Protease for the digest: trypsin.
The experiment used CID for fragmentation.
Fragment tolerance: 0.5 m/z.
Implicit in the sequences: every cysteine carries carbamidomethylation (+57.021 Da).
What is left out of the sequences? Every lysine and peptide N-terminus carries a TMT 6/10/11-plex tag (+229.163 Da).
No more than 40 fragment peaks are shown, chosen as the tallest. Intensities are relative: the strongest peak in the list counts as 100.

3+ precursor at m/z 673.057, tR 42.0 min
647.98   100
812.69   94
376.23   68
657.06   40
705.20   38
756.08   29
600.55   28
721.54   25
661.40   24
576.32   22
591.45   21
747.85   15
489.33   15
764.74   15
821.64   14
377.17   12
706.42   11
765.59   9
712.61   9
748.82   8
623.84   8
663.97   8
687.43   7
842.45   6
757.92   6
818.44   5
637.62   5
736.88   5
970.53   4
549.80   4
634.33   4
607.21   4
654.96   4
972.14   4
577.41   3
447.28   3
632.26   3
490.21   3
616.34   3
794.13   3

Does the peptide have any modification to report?
Modifications to report: none.

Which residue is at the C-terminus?
It is lysine (K).

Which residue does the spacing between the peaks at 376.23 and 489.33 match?
Gap of 113.10 observed, consistent with residue mass 113.08 for leucine or isoleucine (L/I).

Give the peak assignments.
376.23 y1 +K, 489.33 y2 +L, 576.32 y3 +S, 818.44 y5 +IE, 842.45 b5, 970.53 b6 +Q, 549.80 b7^2 +Q, 600.55 b8^2 +T, 657.06 b9^2 +I, 721.54 b10^2 +E, 821.64 b12^2 +SL, 687.43 y4-H2O, 591.45 b8-H2O^2, 647.98 b9-H2O^2, 712.61 b10-H2O^2, 756.08 b11-H2O^2, 812.69 b12-H2O^2, 377.17 y1 M+1, 490.21 y2 M+1, 577.41 y3 M+1

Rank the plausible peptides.
1. EIELQQQTIESLK - 99%